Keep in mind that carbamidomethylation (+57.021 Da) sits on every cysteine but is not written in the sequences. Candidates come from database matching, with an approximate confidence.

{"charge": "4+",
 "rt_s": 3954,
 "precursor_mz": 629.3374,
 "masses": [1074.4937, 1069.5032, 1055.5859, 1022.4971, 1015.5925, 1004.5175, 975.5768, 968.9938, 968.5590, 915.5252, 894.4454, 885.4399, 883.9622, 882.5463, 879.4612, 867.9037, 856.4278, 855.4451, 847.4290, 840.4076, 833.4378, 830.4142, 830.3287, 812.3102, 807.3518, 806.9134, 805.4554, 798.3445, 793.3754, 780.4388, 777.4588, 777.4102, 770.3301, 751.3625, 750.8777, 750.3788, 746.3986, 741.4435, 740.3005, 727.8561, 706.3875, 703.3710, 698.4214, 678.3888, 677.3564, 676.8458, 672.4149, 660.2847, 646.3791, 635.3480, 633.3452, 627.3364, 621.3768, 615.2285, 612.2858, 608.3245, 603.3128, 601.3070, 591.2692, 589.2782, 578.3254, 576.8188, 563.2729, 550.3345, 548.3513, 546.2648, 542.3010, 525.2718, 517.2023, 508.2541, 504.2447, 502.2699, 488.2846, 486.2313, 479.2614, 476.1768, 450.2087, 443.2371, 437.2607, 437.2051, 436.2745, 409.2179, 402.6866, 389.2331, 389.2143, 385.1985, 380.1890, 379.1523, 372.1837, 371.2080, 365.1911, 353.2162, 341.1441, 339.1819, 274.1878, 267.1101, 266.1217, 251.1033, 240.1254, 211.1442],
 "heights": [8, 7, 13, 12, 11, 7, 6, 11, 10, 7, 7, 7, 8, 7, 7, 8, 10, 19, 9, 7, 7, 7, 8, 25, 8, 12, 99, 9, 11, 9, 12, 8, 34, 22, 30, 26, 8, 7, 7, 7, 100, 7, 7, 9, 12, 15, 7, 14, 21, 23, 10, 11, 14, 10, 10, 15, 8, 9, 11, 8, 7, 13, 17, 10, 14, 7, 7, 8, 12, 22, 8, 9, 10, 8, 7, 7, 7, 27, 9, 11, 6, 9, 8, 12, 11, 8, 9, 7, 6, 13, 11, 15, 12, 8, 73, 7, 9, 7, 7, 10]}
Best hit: none found

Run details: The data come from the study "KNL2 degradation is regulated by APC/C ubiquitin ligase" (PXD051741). Species sampled: Arabidopsis thaliana. Sample details: extract: IgG bead affinity purification, in-gel tryptic digest. Digestion protease: trypsin. Acquisition was done on maXis.